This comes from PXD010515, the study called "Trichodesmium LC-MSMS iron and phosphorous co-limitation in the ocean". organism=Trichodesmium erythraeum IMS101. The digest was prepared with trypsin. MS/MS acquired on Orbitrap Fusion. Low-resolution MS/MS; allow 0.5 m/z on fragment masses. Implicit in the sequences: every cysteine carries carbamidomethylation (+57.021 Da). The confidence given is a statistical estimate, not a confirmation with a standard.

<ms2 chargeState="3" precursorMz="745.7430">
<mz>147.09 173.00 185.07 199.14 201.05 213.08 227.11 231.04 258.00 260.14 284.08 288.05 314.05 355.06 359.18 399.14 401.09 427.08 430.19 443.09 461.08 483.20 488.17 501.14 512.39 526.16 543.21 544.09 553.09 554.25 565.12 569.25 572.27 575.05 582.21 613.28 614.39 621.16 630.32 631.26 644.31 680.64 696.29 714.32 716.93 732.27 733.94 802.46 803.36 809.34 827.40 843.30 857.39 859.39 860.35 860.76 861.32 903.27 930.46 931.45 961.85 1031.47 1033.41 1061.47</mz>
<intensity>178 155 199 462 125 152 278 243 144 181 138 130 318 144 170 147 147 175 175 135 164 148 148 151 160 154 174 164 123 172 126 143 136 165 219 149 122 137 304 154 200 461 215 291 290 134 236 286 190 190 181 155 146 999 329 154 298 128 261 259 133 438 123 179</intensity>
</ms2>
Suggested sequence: LLAETEGIFTETAGGTTIAVLK 0.99
Mods: none | Calculated mass: 2234.2046 Da | Backbone bonds with an ion: 12 of 21 | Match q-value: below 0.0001 | Taxon: Trichodesmium erythraeum | Neutral mass: 2234.207 Da | Order taken from the database: A3-G7, F9-E11, G15-T17, I18-A19
Ion assignments:
ion	m/z
y1	147.09
a2	199.14
b2	227.11
y2	260.14
y3	359.18
y4 or y9^2+	430.19
y5	543.21
y6 or b12-18^2+	644.31
b7	714.32
y8	802.46
y8 13C	803.36
b8-18	809.34
b8	827.40
y9	859.39
y9 13C	860.35
y10	930.46
y11	1031.47
y21^2+	1061.47